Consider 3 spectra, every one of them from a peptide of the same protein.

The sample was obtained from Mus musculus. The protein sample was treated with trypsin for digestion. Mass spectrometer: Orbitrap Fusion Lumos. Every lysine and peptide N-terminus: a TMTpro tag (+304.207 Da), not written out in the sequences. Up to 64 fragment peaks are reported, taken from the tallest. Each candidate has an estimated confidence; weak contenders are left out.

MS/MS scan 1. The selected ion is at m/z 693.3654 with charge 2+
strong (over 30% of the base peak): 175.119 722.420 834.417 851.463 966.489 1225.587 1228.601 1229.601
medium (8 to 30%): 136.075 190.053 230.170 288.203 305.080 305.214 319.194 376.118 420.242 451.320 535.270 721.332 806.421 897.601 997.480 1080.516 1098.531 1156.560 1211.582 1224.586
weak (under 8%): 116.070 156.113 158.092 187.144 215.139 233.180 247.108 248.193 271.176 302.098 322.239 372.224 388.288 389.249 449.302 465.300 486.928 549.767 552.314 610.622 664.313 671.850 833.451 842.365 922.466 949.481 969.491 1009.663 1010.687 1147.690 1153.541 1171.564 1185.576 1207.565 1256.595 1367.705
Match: DDEGLYTLR (prob. 99%)
Peak labels:
136.075 → imm(Y)
158.092 → y1-NH3
175.119 → y1
187.144 → int. TL-CO
215.139 → int. TL
271.176 → y2-NH3
288.203 → y2
302.098 → int. DEG
305.214 → whole tag
372.224 → y3-NH3
389.249 → y3
420.242 → b1
535.270 → b2
552.314 → y4
664.313 → b3
721.332 → b4
722.420 → y6
806.421 → a5
833.451 → y7-H2O
834.417 → b5
851.463 → y7
966.489 → y8
969.491 → a6
997.480 → b6
1080.516 → b7-H2O
1098.531 → b7

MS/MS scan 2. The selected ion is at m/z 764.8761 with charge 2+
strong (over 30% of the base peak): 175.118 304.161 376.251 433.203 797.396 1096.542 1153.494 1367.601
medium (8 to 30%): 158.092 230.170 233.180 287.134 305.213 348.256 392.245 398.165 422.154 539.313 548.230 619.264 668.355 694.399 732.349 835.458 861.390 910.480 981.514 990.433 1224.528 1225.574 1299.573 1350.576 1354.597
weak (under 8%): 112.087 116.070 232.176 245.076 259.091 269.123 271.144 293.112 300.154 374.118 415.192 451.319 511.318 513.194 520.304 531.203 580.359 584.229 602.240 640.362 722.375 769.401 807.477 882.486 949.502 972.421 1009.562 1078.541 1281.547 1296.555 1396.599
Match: AYEEIADEER (prob. 99%)
Peak labels:
112.087 → imm(R-NH3)
158.092 → y1-NH3
175.118 → y1
245.076 → int. DE
259.091 → int. EE
287.134 → y2-NH3
293.112 → int. YE
300.154 → int. IAD
304.161 → y2
305.213 → whole tag
348.256 → a1
374.118 → int. DEE
376.251 → b1
415.192 → y3-H2O
422.154 → int. YEE
433.203 → y3
511.318 → a2
531.203 → y4-NH3
539.313 → b2
548.230 → y4
602.240 → y5-NH3
619.264 → y5
640.362 → a3
668.355 → b3
732.349 → y6
769.401 → a4
797.396 → b4
861.390 → y7
882.486 → a5
910.480 → b5
972.421 → y8-H2O
981.514 → b6
990.433 → y8
1078.541 → b7-H2O
1096.542 → b7
1153.494 → y9
1225.574 → b8

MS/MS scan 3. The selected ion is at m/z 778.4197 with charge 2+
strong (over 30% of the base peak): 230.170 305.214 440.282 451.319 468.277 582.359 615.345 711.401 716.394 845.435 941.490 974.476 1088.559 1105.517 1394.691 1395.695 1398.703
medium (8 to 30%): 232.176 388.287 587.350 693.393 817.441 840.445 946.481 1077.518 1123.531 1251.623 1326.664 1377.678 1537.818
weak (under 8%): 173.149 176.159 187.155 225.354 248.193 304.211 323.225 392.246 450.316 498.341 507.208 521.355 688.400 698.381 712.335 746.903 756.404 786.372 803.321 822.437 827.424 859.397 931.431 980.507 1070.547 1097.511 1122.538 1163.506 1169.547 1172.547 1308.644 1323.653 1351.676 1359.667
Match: YFTEEMK (prob. 99%)
Peak labels:
305.214 → whole tag
440.282 → a1
451.319 → y1
468.277 → b1
507.208 → int. FTEE
582.359 → y2
587.350 → a2
615.345 → b2
688.400 → a3
693.393 → y3-H2O
698.381 → b3-H2O
711.401 → y3
716.394 → b3
817.441 → a4
822.437 → y4-H2O
827.424 → b4-H2O
840.445 → y4
845.435 → b4
941.490 → y5
946.481 → a5
974.476 → b5
1070.547 → y6-H2O
1077.518 → a6
1088.559 → y6
1105.517 → b6

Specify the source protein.
Myomesin 2 (Myom2, Q14BI5).

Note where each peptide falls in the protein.
DDEGLYTLR (348-356), AYEEIADEER (946-955), YFTEEMK (1255-1261).

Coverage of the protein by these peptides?
26 of the 1463 residues, or 2%.